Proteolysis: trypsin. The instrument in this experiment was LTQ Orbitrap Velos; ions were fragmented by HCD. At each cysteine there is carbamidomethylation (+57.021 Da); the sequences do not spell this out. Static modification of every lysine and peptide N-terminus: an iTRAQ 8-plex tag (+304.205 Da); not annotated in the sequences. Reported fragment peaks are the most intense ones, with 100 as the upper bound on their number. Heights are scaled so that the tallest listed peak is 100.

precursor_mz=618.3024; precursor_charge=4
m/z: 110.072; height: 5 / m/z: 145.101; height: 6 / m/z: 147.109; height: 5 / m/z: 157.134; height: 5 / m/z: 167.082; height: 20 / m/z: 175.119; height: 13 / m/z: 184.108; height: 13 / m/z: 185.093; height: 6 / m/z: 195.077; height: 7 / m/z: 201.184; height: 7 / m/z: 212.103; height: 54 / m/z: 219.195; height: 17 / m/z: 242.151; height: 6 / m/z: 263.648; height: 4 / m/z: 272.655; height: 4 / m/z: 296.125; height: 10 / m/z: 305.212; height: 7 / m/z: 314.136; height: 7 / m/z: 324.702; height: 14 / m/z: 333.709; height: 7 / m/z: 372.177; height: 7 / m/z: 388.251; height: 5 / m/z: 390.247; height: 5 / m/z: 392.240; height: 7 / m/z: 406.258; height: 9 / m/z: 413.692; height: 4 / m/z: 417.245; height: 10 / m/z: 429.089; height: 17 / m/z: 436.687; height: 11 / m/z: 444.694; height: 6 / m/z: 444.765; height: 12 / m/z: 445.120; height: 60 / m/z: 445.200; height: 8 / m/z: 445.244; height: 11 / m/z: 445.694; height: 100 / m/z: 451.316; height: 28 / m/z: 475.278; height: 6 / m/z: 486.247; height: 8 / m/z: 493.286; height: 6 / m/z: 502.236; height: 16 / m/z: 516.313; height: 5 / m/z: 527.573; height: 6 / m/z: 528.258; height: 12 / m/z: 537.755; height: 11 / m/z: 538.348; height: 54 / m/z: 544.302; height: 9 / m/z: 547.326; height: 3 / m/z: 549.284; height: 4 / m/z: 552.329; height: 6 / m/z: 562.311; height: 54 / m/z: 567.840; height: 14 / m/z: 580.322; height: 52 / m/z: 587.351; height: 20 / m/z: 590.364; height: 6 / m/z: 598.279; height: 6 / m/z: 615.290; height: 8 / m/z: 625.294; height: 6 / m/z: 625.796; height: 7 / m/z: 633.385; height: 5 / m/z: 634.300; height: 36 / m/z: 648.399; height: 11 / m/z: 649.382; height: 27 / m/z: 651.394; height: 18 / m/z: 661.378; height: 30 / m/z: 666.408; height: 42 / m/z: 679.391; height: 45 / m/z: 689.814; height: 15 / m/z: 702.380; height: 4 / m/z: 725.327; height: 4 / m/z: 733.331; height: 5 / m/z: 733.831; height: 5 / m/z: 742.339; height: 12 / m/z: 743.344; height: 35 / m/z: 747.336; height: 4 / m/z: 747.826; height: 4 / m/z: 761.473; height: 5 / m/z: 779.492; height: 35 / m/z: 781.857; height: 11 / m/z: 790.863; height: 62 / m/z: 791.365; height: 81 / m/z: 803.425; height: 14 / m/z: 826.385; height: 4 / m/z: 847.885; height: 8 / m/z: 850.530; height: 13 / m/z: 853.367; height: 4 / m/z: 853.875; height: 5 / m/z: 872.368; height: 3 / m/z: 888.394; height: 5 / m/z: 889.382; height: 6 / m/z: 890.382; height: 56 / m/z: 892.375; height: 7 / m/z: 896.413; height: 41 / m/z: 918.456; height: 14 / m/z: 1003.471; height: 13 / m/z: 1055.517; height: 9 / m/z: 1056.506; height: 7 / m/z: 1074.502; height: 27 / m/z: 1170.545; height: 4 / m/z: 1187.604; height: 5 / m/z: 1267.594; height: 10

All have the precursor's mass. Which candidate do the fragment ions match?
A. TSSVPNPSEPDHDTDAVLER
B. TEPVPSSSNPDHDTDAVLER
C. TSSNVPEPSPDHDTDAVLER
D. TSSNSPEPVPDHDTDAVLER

The answer is TSSVPNPSEPDHDTDAVLER, option A. Matches among the b and y ions: 21 for A, 13 for B, 17 for C and 15 for D.

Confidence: 0.99
Labelled peaks:
175.119	y1
417.245	y3
516.313	y4
587.351	y5
702.380	y6
803.425	y7
918.456	y8
1055.517	y9
528.258	y9 2+
1170.545	y10
1267.594	y11
634.300	y11 2+
742.339	y13 2+
790.863	y14 2+
527.573	y14 3+
847.885	y15 2+
896.413	y16 2+
406.258	b1
493.286	b2
580.322	b3
679.391	b4
625.294	y11-H2O 2+
689.814	y12-H2O 2+
733.331	y13-H2O 2+
733.831	y13-NH3 2+
781.857	y14-H2O 2+
475.278	b2-H2O
562.311	b3-H2O
661.378	b4-H2O
552.329	a3
651.394	a4
296.125	internal-PSE-H2O
314.136	internal-PSE
110.072	imm H
305.212	intact tag
625.796	y11-H2O 2+ isotope
791.365	y14 2+ isotope
1056.506	y9 isotope